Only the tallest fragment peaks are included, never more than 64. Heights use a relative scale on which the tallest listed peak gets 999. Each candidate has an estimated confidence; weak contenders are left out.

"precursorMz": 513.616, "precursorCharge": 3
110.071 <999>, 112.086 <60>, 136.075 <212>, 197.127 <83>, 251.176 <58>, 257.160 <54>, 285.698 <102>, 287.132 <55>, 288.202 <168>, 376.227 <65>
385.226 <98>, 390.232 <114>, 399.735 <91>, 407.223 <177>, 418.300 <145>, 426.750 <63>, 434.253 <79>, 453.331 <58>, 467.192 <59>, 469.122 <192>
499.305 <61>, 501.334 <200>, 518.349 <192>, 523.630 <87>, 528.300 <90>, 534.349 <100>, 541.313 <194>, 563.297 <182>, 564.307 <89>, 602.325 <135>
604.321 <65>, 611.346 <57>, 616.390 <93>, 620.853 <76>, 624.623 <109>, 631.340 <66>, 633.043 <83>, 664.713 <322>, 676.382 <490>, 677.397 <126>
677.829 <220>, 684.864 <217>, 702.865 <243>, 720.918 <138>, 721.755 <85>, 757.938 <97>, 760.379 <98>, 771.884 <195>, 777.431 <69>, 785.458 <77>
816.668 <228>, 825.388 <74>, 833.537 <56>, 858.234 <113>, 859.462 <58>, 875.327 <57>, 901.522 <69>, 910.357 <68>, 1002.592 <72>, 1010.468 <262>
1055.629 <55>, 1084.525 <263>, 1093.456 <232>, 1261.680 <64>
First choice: (tmtpro)-LTPYEVDELR (very likely, 90%)
Modifications: a TMTpro tag on the N-terminus; Theoretical neutral mass: 1537.8313 Da; Intensity explained: 12%; Bonds covered: 5 of 9; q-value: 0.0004; Organism: Homo sapiens; Neutral mass: 1537.826 Da
Ions assigned: 288.202 y2, 631.340 y5, 760.379 y6, 418.300 b1, 616.390 b3, 501.334 b2-H2O, 112.086 imm(R-NH3), 136.075 imm(Y)

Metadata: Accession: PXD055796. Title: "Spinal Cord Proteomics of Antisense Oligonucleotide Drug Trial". The material is from Homo sapiens. Conditions of this sample: run type: fraction series; material: spinal cord tissue; extract: high-pH reversed-phase peptide fraction; fraction: 57. Digestion of the proteins employed trypsin. Instrument: Orbitrap Astral, HCD.